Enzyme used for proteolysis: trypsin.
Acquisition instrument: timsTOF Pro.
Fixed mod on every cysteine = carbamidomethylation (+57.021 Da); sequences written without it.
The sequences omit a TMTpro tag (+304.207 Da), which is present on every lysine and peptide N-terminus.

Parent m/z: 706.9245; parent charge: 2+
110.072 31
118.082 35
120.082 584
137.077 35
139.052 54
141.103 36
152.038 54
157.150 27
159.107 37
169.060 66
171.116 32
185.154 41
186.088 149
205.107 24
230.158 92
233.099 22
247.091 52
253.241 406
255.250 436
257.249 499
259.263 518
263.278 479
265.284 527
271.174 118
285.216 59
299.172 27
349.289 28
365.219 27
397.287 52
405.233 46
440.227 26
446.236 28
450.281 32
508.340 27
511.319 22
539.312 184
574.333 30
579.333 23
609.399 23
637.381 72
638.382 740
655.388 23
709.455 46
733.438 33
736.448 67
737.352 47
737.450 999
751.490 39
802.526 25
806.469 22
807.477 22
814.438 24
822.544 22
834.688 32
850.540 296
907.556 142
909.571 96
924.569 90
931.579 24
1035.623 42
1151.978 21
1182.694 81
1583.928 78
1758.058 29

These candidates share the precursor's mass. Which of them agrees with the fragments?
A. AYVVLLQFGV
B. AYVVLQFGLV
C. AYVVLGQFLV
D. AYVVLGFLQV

C

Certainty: 0.98
Interpreted peaks: 120.08 is imm. F, 299.17 is int LGQ, 446.24 is int LGQF, 511.32 is a2, 539.31 is b2, 638.38 is b3, 709.46 is a4, 737.45 is b4, 822.54 is a5, 850.54 is b5, 907.56 is b6, 1035.62 is b7, 1182.69 is b8